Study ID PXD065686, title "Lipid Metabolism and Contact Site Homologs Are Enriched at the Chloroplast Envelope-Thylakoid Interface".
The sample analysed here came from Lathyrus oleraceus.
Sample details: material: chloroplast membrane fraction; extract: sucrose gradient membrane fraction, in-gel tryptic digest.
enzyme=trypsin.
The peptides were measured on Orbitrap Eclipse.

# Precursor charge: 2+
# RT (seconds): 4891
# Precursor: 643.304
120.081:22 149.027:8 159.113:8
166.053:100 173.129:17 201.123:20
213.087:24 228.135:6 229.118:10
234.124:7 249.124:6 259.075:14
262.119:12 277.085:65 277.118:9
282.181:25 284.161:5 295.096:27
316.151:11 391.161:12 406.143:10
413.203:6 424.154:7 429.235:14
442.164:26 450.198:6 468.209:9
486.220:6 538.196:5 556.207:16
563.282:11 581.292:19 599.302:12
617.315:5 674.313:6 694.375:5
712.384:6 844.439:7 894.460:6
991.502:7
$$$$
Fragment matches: 166.053 [y1+ +M[Oxidation]], 295.096 [y2+ +E], 442.164 [y3+ +F], 556.207 [y4+ +N], 201.123 [b2+ +LS], 429.235 [b4+ +VE], 617.315 [b6+ +ST], 844.439 [b8+ +LN], 991.502 [b9+ +F], 277.085 [y2-H2O+], 424.154 [y3-H2O+], 538.196 [y4-H2O+], 282.181 [b3-H2O+], 599.302 [b6-H2O+], 712.384 [b7-H2O+], 173.129 [a2+], 228.135 [internal LN], 229.118 [internal VE], 234.124 [internal NF-CO], 249.124 [internal FE-CO], 262.119 [internal NF], 277.118 [internal FE], 316.151 [internal SVE], 391.161 [internal NFE], 120.081 [imm(F)]
Best candidate: LSVESTLNFEM[Oxidation] (very high, 99%)
Elemental formula: C55H88N12O21S | Theoretical neutral mass: 1284.5908 Da | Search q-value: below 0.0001 | Protein match: Outer envelope pore protein 24, chloroplastic (OEP24, O49929) | Taxon: Pisum sativum | Residues whose order the peaks leave open: L1-S2, V3-E4, S5-T6